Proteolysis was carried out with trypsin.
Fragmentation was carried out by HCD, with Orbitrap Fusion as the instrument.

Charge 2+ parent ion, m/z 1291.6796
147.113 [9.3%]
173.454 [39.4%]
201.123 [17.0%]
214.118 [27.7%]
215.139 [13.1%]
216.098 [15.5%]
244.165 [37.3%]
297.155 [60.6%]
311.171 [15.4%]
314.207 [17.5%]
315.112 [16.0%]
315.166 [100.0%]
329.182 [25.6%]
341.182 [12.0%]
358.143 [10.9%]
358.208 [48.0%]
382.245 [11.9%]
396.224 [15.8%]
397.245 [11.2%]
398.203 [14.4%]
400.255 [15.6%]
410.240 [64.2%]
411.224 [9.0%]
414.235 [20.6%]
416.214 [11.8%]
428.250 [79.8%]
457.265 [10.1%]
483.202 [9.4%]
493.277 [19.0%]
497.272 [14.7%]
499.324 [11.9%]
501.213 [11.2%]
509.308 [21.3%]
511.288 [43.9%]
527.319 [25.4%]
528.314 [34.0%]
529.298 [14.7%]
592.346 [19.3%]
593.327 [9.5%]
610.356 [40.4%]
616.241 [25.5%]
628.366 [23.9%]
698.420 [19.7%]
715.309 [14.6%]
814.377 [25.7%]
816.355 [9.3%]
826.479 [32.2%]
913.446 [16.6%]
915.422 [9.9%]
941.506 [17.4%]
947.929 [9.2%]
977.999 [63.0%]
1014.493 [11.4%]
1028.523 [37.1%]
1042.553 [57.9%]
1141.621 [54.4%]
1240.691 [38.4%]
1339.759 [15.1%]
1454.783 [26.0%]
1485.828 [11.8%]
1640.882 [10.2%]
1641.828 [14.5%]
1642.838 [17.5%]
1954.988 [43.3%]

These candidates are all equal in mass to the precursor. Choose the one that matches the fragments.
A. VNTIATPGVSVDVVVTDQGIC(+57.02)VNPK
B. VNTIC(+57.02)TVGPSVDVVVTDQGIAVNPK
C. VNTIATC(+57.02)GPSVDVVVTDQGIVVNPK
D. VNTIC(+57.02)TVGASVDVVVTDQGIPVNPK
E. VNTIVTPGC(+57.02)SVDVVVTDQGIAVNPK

E (VNTIVTPGC(+57.02)SVDVVVTDQGIAVNPK).

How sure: 99%
Ions assigned: {"147.113": "y1", "201.123": "internal VT", "214.118": "b2", "215.139": "internal TI", "216.098": "internal NT", "244.165": "y2", "297.155": "b3-H2O", "311.171": "internal VNP", "314.207": "internal TIV", "315.112": "internal PGC(+57.02)", "315.166": "b3", "329.182": "internal NTI", "341.182": "y3-NH3", "358.208": "y3", "400.255": "a4", "410.240": "b4-H2O", "411.224": "b4-NH3", "428.250": "b4", "499.324": "a5", "501.213": "internal PGC(+57.02)SV", "509.308": "b5-H2O", "511.288": "y5-NH3", "527.319": "b5", "528.314": "y5", "610.356": "b6-H2O", "616.241": "internal PGC(+57.02)SVD", "628.366": "b6", "698.420": "y7", "826.479": "y8", "941.506": "y9", "977.999": "y19²⁺", "1028.523": "y20²⁺", "1042.553": "y10", "1141.621": "y11", "1240.691": "y12", "1339.759": "y13", "1454.783": "y14", "1640.882": "y16", "1954.988": "y19"}